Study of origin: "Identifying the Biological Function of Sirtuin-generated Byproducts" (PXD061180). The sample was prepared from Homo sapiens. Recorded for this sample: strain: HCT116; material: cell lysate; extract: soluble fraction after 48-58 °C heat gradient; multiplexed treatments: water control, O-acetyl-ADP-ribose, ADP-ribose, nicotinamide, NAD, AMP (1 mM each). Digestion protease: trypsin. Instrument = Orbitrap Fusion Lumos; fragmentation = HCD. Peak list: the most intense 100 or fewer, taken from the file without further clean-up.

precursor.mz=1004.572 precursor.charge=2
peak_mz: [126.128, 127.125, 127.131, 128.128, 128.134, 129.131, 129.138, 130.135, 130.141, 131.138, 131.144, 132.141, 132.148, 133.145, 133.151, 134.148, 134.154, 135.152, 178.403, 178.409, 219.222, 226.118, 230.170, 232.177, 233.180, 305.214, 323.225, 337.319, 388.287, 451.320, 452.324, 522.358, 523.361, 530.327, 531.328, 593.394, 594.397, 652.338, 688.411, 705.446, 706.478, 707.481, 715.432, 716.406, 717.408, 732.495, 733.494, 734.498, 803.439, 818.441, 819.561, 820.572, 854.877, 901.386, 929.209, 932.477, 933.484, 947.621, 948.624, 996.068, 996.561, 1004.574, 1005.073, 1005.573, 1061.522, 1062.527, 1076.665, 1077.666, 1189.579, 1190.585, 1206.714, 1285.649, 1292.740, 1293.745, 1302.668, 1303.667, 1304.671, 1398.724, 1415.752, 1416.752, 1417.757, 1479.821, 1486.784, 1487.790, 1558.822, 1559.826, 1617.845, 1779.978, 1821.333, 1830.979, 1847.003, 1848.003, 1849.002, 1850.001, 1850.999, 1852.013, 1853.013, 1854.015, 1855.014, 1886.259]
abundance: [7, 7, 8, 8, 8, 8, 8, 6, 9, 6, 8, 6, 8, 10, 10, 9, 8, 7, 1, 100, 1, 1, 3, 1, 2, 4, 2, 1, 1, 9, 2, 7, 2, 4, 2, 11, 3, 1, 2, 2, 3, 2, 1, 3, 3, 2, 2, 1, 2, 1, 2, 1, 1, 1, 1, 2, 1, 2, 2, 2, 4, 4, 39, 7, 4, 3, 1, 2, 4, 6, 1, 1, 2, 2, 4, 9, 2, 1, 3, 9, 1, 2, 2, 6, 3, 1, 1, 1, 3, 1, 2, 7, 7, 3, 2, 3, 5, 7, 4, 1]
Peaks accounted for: {"451.320": "y1", "522.358": "y2", "593.394": "y3", "706.478": "y4", "819.561": "y5", "947.621": "y6", "1076.665": "y7", "1292.740": "y9", "530.327": "b2", "716.406": "b3", "803.439": "b4", "932.477": "b5", "1061.522": "b6", "1189.579": "b7", "1302.668": "b8", "1415.752": "b9", "1486.784": "b10", "1285.649": "b8-NH3", "1398.724": "b9-NH3", "688.411": "a3", "996.068": "prec-NH3(2+)", "1004.574": "prec(2+)", "305.214": "whole tag", "126.128": "reporter ion", "127.125": "reporter ion", "127.131": "reporter ion", "128.128": "reporter ion", "128.134": "reporter ion", "129.131": "reporter ion", "129.138": "reporter ion", "130.135": "reporter ion", "130.141": "reporter ion", "131.138": "reporter ion", "131.144": "reporter ion", "132.141": "reporter ion", "132.148": "reporter ion", "133.145": "reporter ion", "133.151": "reporter ion", "134.148": "reporter ion", "134.154": "reporter ion", "135.152": "reporter ion", "452.324": "y1 M+1", "523.361": "y2 M+1", "531.328": "b2 M+1", "594.397": "y3 M+1", "707.481": "y4 M+1", "717.408": "b3 M+1", "820.572": "y5 M+1", "933.484": "b5 M+1", "948.624": "y6 M+1", "996.561": "prec-NH3(2+) M+1", "1062.527": "b6 M+1", "1190.585": "b7 M+1", "1293.745": "y9 M+1"}
Candidate sequences: {"[TMTpro]-PQWSEEQLIAAK[TMTpro]": 0.99}
PTMs: a TMTpro tag on the N-terminus and a TMTpro tag on K12
Chemical formula: C79[13C]14H148N18[15N]4O26
Calculated monoisotopic mass: 2007.1286 Da
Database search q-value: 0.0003
Protein: Bifunctional phosphoribosylaminoimidazole carboxylase/phosphoribosylaminoimidazole succinocarboxamide synthetase (PAICS, P22234)
Observed mass: 2007.129 Da
Termini: one end was not made by the enzyme
Order not shown by the fragments: P1-Q2